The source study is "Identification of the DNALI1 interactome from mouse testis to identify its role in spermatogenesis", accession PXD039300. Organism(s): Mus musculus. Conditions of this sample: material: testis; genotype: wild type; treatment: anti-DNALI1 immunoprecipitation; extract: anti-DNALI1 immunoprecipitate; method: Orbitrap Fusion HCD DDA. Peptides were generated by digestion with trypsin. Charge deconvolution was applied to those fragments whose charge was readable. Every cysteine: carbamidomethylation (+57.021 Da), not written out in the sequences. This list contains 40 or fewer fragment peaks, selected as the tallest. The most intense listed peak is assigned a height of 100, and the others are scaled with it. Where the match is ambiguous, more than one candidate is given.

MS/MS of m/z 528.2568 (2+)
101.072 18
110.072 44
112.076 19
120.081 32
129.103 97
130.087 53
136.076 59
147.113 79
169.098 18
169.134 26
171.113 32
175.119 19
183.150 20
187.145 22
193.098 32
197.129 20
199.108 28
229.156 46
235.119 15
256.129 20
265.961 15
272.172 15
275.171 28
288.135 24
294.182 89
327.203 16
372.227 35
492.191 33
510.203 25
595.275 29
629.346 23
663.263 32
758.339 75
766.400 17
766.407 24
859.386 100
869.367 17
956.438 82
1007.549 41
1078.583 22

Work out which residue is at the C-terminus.
Lysine (K)

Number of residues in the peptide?
It contains 9 residues.

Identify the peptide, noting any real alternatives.
VPTYADDFK
Conf.: 99%

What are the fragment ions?
147.113 y1 +K, 294.182 y2 +F, 595.275 y5 +ADD, 758.339 y6 +Y, 859.386 y7 +T, 956.438 y8 +P, 197.129 b2 +VP, 129.103 y1-H2O, 130.087 y1-NH3, 169.134 a2, 171.113 int PT-CO, 199.108 int PT, 663.263 int PTYADD, 120.081 Imm-F, 136.076 Imm-Y